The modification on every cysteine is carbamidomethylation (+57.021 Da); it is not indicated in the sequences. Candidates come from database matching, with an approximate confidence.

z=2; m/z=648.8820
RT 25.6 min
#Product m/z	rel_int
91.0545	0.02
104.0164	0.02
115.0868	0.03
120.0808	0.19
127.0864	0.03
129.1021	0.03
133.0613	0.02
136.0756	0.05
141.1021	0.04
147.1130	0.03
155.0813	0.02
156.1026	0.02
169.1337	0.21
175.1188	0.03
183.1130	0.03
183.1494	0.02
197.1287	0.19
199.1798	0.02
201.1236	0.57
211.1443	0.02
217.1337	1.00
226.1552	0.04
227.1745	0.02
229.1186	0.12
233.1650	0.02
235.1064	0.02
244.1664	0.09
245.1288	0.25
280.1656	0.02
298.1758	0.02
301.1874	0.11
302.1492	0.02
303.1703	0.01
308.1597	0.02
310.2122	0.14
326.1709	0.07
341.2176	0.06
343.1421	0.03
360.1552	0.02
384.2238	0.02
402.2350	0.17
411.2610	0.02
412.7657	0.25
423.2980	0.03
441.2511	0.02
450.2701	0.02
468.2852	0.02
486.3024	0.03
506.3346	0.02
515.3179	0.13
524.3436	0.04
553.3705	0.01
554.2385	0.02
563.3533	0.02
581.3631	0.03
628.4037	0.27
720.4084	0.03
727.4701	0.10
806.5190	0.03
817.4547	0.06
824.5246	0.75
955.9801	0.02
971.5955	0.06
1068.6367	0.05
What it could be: {"DLPFPVILTGPK": "firm"}
Modified residues: none; Formula: C63H101N13O16; Theoretical neutral mass: 1295.7489 Da; Precursor mass error: +0.4 ppm; Share of listed intensity explained: 89%; Backbone bonds with an ion: 10 of 11; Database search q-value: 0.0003; Observed mass: 1295.749 Da; Order not shown by the fragments: D1-L2
Ions assigned:
| m/z | ion |
|---|---|
| 147.1130 | y1+ |
| 244.1664 | y2+ |
| 301.1874 | y3+ |
| 402.2350 | y4+ |
| 515.3179 | y5+ |
| 628.4037 | y6+ |
| 727.4701 | y7+ |
| 824.5246 | y8+ |
| 412.7657 | y8++ |
| 971.5955 | y9+ |
| 486.3024 | y9++ |
| 1068.6367 | y10+ |
| 229.1186 | b2+ |
| 326.1709 | b3+ |
| 129.1021 | y1-H2O+ |
| 226.1552 | y2-H2O+ |
| 384.2238 | y4-H2O+ |
| 806.5190 | y8-H2O+ |
| 308.1597 | b3-H2O+ |
| 201.1236 | a2+ |
| 298.1758 | a3+ |
| 127.0864 | int. GP-CO |
| 155.0813 | int. GP |
| 169.1337 | int. PV-CO |
| 183.1494 | int. LP-CO |
| 197.1287 | int. PV |
| 199.1798 | int. IL-CO |
| 211.1443 | int. LP |
| 217.1337 | int. PF-CO |
| 227.1745 | int. IL |
| 245.1288 | int. PF |
| 310.2122 | int. PVI |
| 423.2980 | int. PVIL |
| 441.2511 | int. PFPV |
| 524.3436 | int. PVILT |
| 581.3631 | int. PVILTG |
| 120.0808 | imm. F |

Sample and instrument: Enzymatic digestion was performed using trypsin. MS2 spectra: HCD, acquired on Q Exactive.